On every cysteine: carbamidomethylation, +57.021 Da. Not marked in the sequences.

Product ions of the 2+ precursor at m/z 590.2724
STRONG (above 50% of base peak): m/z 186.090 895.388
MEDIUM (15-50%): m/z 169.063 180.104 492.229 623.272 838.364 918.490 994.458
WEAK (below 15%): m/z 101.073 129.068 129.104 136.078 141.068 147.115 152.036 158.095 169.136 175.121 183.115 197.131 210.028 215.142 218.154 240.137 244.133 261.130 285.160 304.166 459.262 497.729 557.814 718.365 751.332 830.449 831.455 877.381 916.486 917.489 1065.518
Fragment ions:
y1 +R: 175.121
y2 +E: 304.166
y4 +GM: 492.229
y5 +M: 623.272
y6 +Q: 751.332
y7 +S: 838.364
y8 +G: 895.388
y9 +V: 994.458
y9^2: 497.729
b2 +GQ: 186.090
b3 +V: 285.160
y8-H2O: 877.381
b2-NH3: 169.063
a2: 158.095
internal VGS: 244.133
immonium Q: 101.073
Leading candidate: GQVGSQMGMER (prob. 0.99)
Formula: C45H78N16O17S2; Monoisotopic mass: 1178.5172 Da; Mass error: +11.0 ppm; Intensity explained: 67%; Bond coverage: 8 of 10; From protein: Uridylate kinase (pyrH, A0A2R7ZZS6); Location: 60-70; Observed mass: 1178.530 Da; Order not fixed by the main ion series: G1-Q2, G8-M9

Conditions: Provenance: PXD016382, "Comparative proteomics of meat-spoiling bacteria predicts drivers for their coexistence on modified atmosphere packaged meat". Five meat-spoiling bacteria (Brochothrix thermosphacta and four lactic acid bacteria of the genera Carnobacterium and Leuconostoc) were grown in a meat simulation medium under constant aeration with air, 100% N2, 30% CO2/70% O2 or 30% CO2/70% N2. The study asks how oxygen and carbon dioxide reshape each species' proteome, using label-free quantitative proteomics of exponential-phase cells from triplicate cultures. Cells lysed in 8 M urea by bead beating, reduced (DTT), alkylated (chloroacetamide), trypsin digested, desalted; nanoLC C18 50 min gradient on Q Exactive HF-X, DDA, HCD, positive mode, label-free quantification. Sample conditions: material: bacterial cells; medium: meat simulation medium; time: exponential growth phase. Peptides were produced with trypsin as the protease. Tandem mass spectra were obtained on Q Exactive HF-X by means of HCD fragmentation.